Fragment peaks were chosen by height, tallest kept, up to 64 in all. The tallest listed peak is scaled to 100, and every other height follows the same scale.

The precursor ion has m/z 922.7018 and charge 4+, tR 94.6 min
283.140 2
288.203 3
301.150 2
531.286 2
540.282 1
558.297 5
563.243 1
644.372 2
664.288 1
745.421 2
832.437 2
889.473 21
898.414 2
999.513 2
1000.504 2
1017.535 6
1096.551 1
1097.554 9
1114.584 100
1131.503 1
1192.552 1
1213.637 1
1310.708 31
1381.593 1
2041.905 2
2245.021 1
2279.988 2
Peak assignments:
* 283.14 = b(3)-H2O
* 288.20 = y(2)
* 301.15 = b(3)
* 531.29 = y(4)
* 563.24 = b(5)
* 644.37 = y(5)
* 664.29 = b(6)
* 745.42 = y(6)
* 889.47 = y(8)
* 999.51 = y(9)-H2O
* 1000.50 = y(9)-NH3
* 1017.54 = y(9)
* 1097.55 = y(10)-NH3
* 1114.58 = y(10)
* 1131.50 = b(20)-NH3++
* 1213.64 = y(11)
* 1310.71 = y(12)
* 1381.59 = b(12)
* 2041.91 = b(18)-NH3
Sequence: AQTFDTWSDSELKAYLDSYGVPVPQGSTLNELR
Estimated probability: 90%
Modifications: none
Molecular formula: C164H247N41O56
Theoretical neutral mass: 3686.7740 Da
Bonds covered: 13 of 32
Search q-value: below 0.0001
From protein: MSC1 protein (SMACR_07332, A0A8S8ZCX6)
Neutral mass: 3686.778 Da
Stretches of unproven order: A1-T3, F4-D5, W7-L12, K13-V21, G26-S27, N30-E31, L32-R33

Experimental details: Source species: Sordaria macrospora. Experimental condition: strain: R19027 (wild type); genotype: wild type; genome: PRJNA391581; material: mycelium; time: 7 days; medium: BMM liquid medium; method: trypsin digestion, pH 8. Proteolytic enzyme: trypsin.